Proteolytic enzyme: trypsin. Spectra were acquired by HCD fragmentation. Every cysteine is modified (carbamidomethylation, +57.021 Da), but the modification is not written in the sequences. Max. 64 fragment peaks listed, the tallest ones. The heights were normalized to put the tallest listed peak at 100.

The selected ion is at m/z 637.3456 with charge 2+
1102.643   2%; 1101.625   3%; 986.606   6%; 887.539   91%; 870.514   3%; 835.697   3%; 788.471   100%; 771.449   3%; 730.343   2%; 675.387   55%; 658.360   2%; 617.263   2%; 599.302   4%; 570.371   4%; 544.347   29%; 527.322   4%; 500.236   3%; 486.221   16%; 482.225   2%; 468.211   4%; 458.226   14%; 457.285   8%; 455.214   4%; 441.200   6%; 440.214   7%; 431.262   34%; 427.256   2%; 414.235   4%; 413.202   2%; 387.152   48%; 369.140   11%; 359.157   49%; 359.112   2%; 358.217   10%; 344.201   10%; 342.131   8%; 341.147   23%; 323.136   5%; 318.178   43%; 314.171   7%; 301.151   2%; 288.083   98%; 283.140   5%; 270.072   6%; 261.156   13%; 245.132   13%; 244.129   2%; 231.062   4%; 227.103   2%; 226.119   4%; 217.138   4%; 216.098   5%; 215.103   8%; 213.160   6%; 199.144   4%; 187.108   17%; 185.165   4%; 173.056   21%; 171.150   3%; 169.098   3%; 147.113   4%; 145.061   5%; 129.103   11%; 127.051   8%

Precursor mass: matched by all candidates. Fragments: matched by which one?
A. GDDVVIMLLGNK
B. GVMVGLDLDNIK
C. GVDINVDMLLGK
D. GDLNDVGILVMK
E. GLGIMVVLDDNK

A - GDDVVIMLLGNK.

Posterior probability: 99%
Matched peaks: 147.11 = y1; 261.16 = y2; 318.18 = y3; 431.26 = y4; 544.35 = y5; 675.39 = y6; 788.47 = y7; 887.54 = y8; 986.61 = y9; 1101.63 = y10; 173.06 = b2; 288.08 = b3; 387.15 = b4; 486.22 = b5; 599.30 = b6; 730.34 = b7; 129.10 = y1-H2O; 244.13 = y2-NH3; 301.15 = y3-NH3; 414.24 = y4-NH3; 527.32 = y5-NH3; 658.36 = y6-NH3; 771.45 = y7-NH3; 870.51 = y8-NH3; 270.07 = b3-H2O; 369.14 = b4-H2O; 468.21 = b5-H2O; 145.06 = a2; 359.16 = a4; 458.23 = a5; 171.15 = int. VV-CO; 185.17 = int. VI-CO; 187.11 = int. DV-CO; 199.14 = int. VV; 213.16 = int. VI; 215.10 = int. DV; 217.14 = int. IM-CO; 231.06 = int. DD; 245.13 = int. IM; 314.17 = int. DVV; 344.20 = int. VIM; 358.22 = int. IML; 427.26 = int. DVVI; 457.29 = int. VIML